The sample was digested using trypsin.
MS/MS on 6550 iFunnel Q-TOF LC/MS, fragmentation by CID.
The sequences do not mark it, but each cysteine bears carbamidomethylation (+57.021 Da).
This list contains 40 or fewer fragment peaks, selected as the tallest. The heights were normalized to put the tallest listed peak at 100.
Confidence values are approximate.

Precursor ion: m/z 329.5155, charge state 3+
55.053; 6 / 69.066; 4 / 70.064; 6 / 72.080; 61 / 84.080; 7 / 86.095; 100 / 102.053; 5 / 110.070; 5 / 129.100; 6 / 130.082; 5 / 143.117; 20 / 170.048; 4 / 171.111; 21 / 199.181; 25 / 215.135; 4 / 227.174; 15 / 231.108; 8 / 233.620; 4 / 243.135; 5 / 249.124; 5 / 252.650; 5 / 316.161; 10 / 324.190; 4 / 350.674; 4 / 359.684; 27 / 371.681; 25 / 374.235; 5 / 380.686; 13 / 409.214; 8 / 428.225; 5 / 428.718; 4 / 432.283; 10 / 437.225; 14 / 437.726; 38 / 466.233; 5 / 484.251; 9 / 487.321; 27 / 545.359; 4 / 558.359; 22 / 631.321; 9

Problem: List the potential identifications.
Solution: IIEFEAHK (high, 98%)

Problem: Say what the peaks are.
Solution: 86.10 (imm(L/I)), 199.18 (a2), 371.68 (y6-H2O++), 227.17 (b2), 437.23 (y7++), 380.69 (y6++), 316.16 (y5++), 484.25 (y4), 631.32 (y5), 84.08 (imm(K-NH3)), 129.10 (y1-H2O), 110.07 (imm(H)), 243.14 (internal IE), 428.23 (y7-H2O++), 466.23 (y4-H2O), 233.62 (y4-H2O++), 428.72 (y7-NH3++)

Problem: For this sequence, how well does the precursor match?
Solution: Using the theoretical m/z of 329.5150, one obtains an error of +1.4 ppm.

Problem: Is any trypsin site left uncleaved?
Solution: Count: 0.

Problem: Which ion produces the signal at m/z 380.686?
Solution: You are looking at y6++ at m/z 380.686, which corresponds to the last 6 residues (EFEAHK), charge 2+.

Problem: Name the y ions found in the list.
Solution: y4, y5, y6 and y7.